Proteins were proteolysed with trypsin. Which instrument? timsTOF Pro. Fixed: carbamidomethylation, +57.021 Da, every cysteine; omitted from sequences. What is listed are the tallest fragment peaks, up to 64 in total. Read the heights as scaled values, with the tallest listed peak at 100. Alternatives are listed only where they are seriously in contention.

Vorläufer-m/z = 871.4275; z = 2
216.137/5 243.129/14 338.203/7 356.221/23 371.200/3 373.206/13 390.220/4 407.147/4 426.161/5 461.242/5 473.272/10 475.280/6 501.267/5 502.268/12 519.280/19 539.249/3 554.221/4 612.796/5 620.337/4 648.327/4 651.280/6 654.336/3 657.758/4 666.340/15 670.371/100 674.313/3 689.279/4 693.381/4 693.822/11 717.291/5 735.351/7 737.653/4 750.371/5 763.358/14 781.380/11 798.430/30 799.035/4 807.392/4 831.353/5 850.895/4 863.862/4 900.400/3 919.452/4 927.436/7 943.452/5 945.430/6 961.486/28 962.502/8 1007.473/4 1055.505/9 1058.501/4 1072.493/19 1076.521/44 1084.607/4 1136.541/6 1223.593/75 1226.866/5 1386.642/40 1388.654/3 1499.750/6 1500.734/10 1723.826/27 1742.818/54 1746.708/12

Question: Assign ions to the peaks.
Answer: 373.206 is y3; 670.371 is y6; 798.430 is y7; 961.486 is y8; 1076.521 is y9; 1223.593 is y10; 1386.642 is y11; 693.822 is y11^2; 1499.750 is y12; 750.371 is y12^2; 243.129 is b2; 356.221 is b3; 519.280 is b4; 666.340 is b5; 781.380 is b6; 1072.493 is b8; 1058.501 is y9-H2O; 338.203 is b3-H2O; 501.267 is b4-H2O; 648.327 is b5-H2O; 763.358 is b6-H2O; 426.161 is int(YFD); 539.249 is int(LYFD); 554.221 is int(FDYQ)

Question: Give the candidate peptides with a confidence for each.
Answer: ELLYFDYQPLSPEK
Estimated confidence: 99%

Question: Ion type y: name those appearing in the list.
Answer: y3, y6, y7, y8, y9, y10, y11 and y12.

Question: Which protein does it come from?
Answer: Formate dehydrogenase (PDIGIT_LOCUS6653, A0A9W4XM58), residues 191 to 204.

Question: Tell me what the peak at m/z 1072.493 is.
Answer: The ion b8 gives the peak at m/z 1072.493; it corresponds to the first 8 residues (ELLYFDYQ), charge 1+.

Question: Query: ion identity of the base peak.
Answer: m/z 670.371 is labelled y6, which refers to the last 6 residues (PLSPEK), charge 1+.